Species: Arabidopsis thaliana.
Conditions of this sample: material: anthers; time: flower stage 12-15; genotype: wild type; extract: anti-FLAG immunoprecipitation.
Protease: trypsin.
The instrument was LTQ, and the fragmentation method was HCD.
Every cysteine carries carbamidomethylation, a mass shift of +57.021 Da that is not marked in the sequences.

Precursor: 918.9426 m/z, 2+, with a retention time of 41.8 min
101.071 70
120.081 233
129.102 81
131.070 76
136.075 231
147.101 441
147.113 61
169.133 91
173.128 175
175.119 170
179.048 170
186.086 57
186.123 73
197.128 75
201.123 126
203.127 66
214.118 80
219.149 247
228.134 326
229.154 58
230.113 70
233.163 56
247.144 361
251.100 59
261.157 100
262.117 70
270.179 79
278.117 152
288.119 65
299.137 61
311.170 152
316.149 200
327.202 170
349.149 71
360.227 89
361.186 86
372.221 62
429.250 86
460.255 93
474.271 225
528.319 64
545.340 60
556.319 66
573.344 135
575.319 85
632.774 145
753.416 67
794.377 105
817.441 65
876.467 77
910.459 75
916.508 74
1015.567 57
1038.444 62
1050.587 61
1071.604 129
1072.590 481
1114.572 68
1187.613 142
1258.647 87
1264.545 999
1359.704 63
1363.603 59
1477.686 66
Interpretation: FVLNVPEEDQQSFER (high)
PTMs: none | Intensity explained: 39% | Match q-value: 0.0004
Fragment matches:
| m/z | ion |
|---|---|
| 175.119 | y1 |
| 794.377 | y6 |
| 1038.444 | y8 |
| 1264.545 | y10 |
| 632.774 | y10²⁺ |
| 1363.603 | y11 |
| 247.144 | b2 |
| 360.227 | b3 |
| 474.271 | b4 |
| 573.344 | b5 |
| 910.459 | b8-H2O |
| 219.149 | a2 |
| 545.340 | a5 |
| 311.170 | internal NVP |
| 327.202 | internal VLN |
| 101.071 | immonium Q |
| 120.081 | immonium F |